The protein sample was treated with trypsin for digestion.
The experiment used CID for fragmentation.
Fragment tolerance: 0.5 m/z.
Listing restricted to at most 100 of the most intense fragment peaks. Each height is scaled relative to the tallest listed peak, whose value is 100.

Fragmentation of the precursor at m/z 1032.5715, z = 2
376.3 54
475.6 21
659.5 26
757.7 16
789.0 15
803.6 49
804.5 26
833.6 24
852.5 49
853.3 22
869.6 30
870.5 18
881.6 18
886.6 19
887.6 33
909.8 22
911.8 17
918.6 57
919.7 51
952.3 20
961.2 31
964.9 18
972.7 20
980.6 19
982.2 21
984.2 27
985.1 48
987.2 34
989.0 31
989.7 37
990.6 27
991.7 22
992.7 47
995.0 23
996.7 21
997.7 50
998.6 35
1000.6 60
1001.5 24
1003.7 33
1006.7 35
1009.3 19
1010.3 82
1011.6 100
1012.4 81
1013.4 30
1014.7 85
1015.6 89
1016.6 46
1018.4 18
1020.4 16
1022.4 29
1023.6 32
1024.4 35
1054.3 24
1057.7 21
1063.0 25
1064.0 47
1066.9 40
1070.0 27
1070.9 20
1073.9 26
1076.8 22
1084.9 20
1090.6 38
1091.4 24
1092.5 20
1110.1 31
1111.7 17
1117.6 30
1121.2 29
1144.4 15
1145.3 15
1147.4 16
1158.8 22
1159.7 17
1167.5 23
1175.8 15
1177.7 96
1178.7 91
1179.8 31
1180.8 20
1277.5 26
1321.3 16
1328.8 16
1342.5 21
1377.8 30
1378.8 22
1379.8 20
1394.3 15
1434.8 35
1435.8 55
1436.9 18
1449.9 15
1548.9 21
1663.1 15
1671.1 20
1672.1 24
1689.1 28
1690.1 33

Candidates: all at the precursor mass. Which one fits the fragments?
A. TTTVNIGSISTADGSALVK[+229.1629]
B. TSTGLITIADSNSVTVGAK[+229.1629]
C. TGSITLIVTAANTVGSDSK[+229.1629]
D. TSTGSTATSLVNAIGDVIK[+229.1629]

Answer: A (TTTVNIGSISTADGSALVK[+229.1629]). Ion types: b and y; matched: 13 for A, 7 for B, 9 for C and 5 for D.

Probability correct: 0.99
Peaks accounted for: [(376.3, "y1"), (659.5, "y4"), (803.6, "y6"), (918.6, "y7"), (989.7, "y8"), (1090.6, "y9"), (1177.7, "y10"), (1377.8, "y12"), (1434.8, "y13"), (982.2, "y18^2"), (887.6, "b9"), (1689.1, "b18"), (1023.6, "precursor-18^2"), (804.5, "y6 iso1"), (990.6, "y8 iso1"), (1091.4, "y9 iso1"), (1378.8, "y12 iso1"), (1690.1, "b18 iso1")]